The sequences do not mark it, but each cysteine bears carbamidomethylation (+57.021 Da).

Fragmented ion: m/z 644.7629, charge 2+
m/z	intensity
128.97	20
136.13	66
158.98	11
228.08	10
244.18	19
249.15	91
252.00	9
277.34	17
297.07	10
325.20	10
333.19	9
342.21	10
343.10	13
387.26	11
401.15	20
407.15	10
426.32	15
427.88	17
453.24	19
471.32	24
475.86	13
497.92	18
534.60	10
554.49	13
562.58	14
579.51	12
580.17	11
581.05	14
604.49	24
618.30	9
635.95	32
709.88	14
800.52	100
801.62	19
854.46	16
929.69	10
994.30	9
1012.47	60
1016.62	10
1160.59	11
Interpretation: YLGTCDGDMEK (90%)
PTMs: only the fixed ones
Chemical formula: C52H81N13O21S2
Monoisotopic mass: 1287.5111 Da
Precursor mass error: +0.1 ppm
Intensity explained: 31%
Bonds covered: 4 of 10
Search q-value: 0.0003
Source protein: Aspartyl/glutamyl-tRNA(Asn/Gln) amidotransferase subunit B (gatB, A9VWZ8)
Precursor neutral mass: 1287.511 Da
Stretches of unproven order: Y1-L2, G3-T4, C5-D6, G7-D8, M9-K11
Ions assigned: a2 = 249.15; b2 = 277.34; y3 = 407.15; y7 2+ = 427.88; y5 = 579.51; prec-H2O 2+ = 635.95; y7 = 854.46; y9 = 1012.47

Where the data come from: Sample origin: Methylorubrum extorquens PA1. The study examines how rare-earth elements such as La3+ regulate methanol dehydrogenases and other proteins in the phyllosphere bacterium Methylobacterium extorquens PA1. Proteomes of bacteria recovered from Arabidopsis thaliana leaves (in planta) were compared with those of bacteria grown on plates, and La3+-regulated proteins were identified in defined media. Enzyme used for proteolysis: trypsin. MS instrument: Orbitrap Fusion | fragmentation: HCD. Low-resolution MS/MS; allow 0.5 m/z on fragment masses.